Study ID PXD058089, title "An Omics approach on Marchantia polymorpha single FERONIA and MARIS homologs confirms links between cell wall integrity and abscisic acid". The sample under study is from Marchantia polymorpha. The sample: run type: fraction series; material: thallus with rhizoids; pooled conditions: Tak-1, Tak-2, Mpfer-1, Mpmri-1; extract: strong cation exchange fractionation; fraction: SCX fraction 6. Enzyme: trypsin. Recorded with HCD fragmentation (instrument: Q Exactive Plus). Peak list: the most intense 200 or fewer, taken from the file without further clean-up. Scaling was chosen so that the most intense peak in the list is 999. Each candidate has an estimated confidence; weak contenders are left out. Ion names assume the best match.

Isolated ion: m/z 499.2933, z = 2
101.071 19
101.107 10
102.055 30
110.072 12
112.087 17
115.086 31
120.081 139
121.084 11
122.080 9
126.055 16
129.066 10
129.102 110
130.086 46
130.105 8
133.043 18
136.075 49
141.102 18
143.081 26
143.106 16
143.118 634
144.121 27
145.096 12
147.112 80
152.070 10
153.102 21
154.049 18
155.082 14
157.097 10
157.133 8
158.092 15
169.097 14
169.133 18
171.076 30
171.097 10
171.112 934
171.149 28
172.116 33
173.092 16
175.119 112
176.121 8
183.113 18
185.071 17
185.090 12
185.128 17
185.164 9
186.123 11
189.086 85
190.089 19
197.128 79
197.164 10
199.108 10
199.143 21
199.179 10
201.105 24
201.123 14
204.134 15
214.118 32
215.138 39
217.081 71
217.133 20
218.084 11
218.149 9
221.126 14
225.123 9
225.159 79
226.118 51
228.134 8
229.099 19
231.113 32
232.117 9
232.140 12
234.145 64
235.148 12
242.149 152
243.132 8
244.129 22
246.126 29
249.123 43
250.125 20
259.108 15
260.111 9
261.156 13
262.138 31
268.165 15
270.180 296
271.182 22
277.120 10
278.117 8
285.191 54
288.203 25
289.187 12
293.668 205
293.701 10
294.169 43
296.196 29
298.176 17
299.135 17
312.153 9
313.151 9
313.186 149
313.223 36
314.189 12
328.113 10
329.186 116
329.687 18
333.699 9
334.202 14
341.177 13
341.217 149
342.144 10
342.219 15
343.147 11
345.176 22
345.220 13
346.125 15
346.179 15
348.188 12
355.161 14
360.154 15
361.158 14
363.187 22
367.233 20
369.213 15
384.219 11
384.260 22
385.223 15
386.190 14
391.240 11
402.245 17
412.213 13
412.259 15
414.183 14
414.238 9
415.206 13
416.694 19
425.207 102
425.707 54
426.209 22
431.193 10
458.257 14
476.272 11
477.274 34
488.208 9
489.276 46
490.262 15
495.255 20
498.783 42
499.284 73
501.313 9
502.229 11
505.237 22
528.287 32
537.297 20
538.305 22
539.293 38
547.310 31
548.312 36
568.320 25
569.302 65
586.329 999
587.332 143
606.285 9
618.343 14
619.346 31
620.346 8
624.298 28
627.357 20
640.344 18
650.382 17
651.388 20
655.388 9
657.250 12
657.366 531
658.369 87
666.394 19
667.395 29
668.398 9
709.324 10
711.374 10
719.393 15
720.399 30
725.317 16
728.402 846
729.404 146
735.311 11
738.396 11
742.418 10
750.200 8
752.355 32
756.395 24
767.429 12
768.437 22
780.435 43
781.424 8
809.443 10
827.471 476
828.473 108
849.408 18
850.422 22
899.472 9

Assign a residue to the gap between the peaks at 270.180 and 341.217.
The difference is 71.037, which corresponds to alanine (A), residue mass 71.037.

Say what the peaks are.
175.119: y1 +R; 288.203: y2 +L; 402.245: y3 +N; 489.276: y4 +S; 586.329: y5 +P; 293.668: y5^2; 657.366: y6 +A; 329.186: y6^2; 728.402: y7 +A; 827.471: y8 +V; 414.238: y8^2; 171.112: b2 +AV; 270.180: b3 +V; 341.217: b4 +A; 158.092: y1-NH3; 385.223: y3-NH3; 568.320: y5-H2O; 569.302: y5-NH3; 640.344: y6-NH3; 711.374: y7-NH3; 153.102: b2-H2O; 143.118: a2; 313.223: a4; 115.086: int. AA-CO; 141.102: int. AP-CO; 143.081: int. AA; 157.097: int. PS-CO; 169.097: int. AP; 171.149: int. VV-CO; 185.090: int. PS; 199.143: int. VV; 228.134: int. NL; 242.149: int. VAA; 299.135: int. PSN; 112.087: immonium R-NH3; 144.121: a2+i; 172.116: b2+i; 176.121: y1+i; 271.182: b3+i; 294.169: y5^2+i; 329.687: y6^2+i; 342.219: b4+i; 587.332: y5+i; 658.369: y6+i; 729.404: y7+i; 828.473: y8+i

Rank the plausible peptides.
  AVVAAPSNLR (high)

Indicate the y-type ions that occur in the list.
y1, y2, y3, y4, y5, y6, y7 and y8.